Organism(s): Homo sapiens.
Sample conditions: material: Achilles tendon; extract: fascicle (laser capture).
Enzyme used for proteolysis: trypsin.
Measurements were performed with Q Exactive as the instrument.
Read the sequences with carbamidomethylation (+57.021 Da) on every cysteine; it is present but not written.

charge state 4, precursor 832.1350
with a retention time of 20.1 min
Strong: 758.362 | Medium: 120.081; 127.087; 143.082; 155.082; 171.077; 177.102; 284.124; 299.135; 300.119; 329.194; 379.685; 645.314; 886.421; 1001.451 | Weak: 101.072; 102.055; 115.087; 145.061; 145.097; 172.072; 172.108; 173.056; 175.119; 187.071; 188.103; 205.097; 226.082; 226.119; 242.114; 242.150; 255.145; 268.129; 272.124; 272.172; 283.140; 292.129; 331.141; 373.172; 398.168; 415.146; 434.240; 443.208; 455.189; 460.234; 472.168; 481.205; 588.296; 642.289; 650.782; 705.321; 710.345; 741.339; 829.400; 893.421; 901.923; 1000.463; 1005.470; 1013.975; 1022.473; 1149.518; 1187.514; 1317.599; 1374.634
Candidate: GFSGLDGAKGDAGP[Oxidation]AGPKGEP[Oxidation]GSPGENGAP[Oxidation]GQMGPR
Confidence: long shot, 20%
Not ruled out: GFSGIDGAKGDAGP[Oxidation]AGPKGEP[Oxidation]GSPGENGAP[Oxidation]GQMGPR (long shot, 20%); GFSGLDGAKGDAGP[Oxidation]AGPKGEPGSP[Oxidation]GENGAP[Oxidation]GQMGPR (long shot, 15%)
Assignments under the best match: y7 = 758.362 | y7(2+) = 379.685 | internal-GP[Oxidation] = 171.077 | internal-GP = 155.082 | y9 = 886.421 | a2 = 177.102 | internal-GEP[Oxidation] = 300.119 | F immonium = 120.081 | internal-GP[Oxidation]-CO = 143.082 | internal-P[Oxidation]GQ = 299.135 | y3 = 329.194 | internal-GP-CO = 127.087 | y6 = 645.314 | internal-PGE = 284.124 | b2 = 205.097 | y4 = 460.234 | y8 = 829.400 | internal-AGP = 226.119 | y1 = 175.119 | y10 = 1000.463 | internal-AGP[Oxidation] = 242.114 | internal-PGENG = 455.189 | E immonium = 102.055 | y2-NH3 = 255.145 | internal-DG = 173.056 | internal-SGLD = 373.172 | internal-DA = 187.071 | b3 = 292.129 | internal-PGEN = 398.168 | y7-NH3 = 741.339 | b4-H2O = 331.141 | y5 = 588.296 | y13(2+) = 642.289 | internal-SG = 145.061 | b11 = 1005.470 | b16 = 1374.634 | Q immonium = 101.072 | b20(2+) = 893.421 | b8 = 705.321 | b15 = 1317.599 | y2 = 272.172 | internal-NG = 172.072 | y4-NH3 = 443.208